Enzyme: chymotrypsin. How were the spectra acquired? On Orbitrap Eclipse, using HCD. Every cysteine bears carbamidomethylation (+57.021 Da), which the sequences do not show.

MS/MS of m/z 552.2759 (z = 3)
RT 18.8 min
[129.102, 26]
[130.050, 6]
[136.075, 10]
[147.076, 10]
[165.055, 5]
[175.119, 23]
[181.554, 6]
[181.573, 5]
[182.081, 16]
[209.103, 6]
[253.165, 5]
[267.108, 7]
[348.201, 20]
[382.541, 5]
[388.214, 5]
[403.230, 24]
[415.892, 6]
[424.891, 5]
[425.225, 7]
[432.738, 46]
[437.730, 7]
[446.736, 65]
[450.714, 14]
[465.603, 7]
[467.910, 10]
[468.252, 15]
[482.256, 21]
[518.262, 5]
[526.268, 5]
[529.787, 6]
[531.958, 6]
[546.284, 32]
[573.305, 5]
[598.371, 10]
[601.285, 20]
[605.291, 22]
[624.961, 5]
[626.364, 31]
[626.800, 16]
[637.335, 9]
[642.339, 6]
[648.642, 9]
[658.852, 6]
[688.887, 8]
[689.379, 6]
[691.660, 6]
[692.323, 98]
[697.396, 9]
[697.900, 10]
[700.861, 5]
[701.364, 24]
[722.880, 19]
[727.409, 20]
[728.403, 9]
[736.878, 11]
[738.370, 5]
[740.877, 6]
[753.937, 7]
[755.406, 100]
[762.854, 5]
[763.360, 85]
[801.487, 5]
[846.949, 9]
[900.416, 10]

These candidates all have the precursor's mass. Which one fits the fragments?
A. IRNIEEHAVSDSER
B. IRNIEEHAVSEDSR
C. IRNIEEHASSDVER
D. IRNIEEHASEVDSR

(C)
The number of matched b and y ions is 9 for A, 9 for B, 13 for C and 10 for D.

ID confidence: 0.99
Annotation: b6 = 755.406, y6 = 692.323, y7 = 763.360, b7(2+) = 446.736, b5 = 626.364, y3 = 403.230, y1 = 175.119, y5 = 605.291, b8(2+) = 482.256, a6 = 727.409, b11(2+) = 626.800, y8(2+) = 450.714, a5 = 598.371, y8 = 900.416, b7-H2O(2+) = 437.730, int. EH = 267.108, int. HA = 209.103, b2-NH3 = 253.165, y13-NH3(2+) = 762.854, y4 = 518.262